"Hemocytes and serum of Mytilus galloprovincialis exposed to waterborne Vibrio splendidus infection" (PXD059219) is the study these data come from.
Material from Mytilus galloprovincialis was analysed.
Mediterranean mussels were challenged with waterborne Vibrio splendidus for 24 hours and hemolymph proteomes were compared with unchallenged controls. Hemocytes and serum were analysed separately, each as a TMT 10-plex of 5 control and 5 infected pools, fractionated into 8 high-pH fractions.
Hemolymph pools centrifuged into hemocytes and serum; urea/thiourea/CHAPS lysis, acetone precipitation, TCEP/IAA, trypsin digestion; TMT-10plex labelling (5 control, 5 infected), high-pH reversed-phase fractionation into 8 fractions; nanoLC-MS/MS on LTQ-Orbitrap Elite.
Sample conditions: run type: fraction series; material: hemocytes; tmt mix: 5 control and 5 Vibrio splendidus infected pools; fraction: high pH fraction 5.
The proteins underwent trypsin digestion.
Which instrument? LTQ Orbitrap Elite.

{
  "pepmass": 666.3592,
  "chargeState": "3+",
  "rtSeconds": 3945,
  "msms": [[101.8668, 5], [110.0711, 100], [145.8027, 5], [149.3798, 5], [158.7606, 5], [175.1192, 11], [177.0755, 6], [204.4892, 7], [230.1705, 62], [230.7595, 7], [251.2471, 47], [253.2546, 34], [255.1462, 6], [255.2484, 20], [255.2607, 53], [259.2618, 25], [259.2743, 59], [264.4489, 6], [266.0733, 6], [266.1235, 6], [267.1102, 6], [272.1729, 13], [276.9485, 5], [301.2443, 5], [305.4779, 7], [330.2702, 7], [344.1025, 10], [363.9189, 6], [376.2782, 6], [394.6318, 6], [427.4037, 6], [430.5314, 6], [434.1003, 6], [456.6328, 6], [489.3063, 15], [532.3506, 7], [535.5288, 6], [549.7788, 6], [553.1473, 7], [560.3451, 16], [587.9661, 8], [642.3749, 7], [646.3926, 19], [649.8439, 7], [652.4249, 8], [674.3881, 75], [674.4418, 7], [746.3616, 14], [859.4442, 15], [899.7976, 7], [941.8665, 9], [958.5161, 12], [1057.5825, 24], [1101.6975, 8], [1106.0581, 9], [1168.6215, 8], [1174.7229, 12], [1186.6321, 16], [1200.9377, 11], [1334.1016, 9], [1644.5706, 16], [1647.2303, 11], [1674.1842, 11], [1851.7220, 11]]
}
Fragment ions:
175.1192 y1 +R
272.1729 y2 +P
746.3616 y6
859.4442 y7 +I
958.5161 y8 +V
1057.5825 y9 +V
1186.6321 y10 +E
489.3063 b2 +K[+229.1629]M
560.3451 b3 +A
674.3881 b4 +N
255.1462 y2-NH3
1168.6215 y10-H2O
330.2702 a1
532.3506 a3
646.3926 a4
110.0711 imm(H)
230.1705 intact tag
Sequence: K[+229.1629]MANHEVVINC[+57.0215]SIPR
Assignment confidence: more likely than not, 80%
Could also be: [+229.1629]-KMANHEVVINC[+57.0215]SIPR (less likely, 20%)
These differ only in where the modification sits.
Species: Mytilus galloprovincialis